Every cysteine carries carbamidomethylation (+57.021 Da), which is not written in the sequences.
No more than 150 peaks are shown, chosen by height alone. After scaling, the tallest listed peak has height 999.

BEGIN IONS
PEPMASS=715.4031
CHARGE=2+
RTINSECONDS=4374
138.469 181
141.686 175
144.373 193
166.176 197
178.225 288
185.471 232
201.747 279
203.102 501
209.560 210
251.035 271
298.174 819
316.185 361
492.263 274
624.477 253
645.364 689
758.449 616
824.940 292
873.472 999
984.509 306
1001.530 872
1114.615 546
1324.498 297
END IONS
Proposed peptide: TTILQDIANAITR
Chance of being right: 99%
Elemental formula: C61H108N18O21; Theoretical neutral mass: 1428.7936 Da; Precursor mass error: -1.4 ppm; Explained intensity: 68%; Bonds covered: 6 of 12; From protein: Transcription termination factor Rho (rho, I7G6F1); Location: 443-455; Organism: Mycolicibacterium smegmatis; Residues whose order the peaks leave open: A8-R13
Interpreted peaks: b(2) = 203.102, b(3)-H2O = 298.174, b(3) = 316.185, y(9)-H2O++ = 492.263, y(6) = 645.364, y(7) = 758.449, y(8) = 873.472, y(9)-NH3 = 984.509, y(9) = 1001.530, y(10) = 1114.615

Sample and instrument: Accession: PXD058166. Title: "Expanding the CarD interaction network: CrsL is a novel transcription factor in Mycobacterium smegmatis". The sample was obtained from Mycolicibacterium smegmatis. Sample conditions: material: cells; genotype: ApeB-FLAG; treatment: anhydrotetracycline induction; dose: 10 ng/mL anhydrotetracycline; time: exponential phase (6 h); medium: Middlebrook 7H9 with 0.2% glycerol and 0.05% Tween 80; extract: anti-FLAG immunoprecipitation eluate. Protein cleavage by trypsin. Note that the data were acquired on Orbitrap Fusion Lumos with HCD fragmentation.